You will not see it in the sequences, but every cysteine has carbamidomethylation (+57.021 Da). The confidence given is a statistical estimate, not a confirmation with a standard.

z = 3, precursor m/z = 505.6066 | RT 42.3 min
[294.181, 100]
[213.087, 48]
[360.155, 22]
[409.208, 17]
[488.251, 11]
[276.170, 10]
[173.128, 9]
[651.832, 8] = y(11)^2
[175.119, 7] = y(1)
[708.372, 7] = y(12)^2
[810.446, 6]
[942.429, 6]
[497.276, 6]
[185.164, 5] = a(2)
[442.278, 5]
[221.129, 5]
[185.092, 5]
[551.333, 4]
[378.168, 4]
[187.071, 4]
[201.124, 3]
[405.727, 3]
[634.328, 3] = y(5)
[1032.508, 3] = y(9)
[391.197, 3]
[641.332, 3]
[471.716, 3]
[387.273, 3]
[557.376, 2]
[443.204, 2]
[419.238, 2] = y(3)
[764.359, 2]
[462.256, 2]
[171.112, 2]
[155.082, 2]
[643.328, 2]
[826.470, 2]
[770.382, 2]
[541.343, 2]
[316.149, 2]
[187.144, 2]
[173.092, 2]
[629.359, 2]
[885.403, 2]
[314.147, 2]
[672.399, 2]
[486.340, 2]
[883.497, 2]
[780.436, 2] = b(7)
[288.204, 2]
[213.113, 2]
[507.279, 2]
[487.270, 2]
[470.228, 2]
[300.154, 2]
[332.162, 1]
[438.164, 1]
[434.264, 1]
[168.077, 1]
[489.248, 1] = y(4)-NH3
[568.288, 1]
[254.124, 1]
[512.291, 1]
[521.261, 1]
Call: VLNRPAETQSPFR
Probability: 85%
Molecular formula: C66H107N21O20
Mass error: -1.4 ppm
Matched intensity: 10%
Cleavages seen: 7 of 12
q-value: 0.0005
Protein match: Transcriptional regulator (GntR family) (Rmet_0833, Q1LQ57)
Organism: Cupriavidus metallidurans
Cleavage: one end was not made by the enzyme
Residues the ladder does not order: N3-R4, P5-E7, Q9-S10, P11-F12

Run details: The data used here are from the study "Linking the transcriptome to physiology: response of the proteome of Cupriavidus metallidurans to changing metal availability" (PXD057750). Sample species: Cupriavidus metallidurans CH34. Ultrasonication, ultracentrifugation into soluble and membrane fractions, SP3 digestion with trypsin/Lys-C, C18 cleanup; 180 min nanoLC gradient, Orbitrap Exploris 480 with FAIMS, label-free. Conditions of this sample: medium: Tris-buffered mineral salt medium with sodium gluconate. The protein sample was treated with trypsin for digestion. The measurements used Orbitrap Exploris 480 as the mass spectrometer and HCD for fragmentation.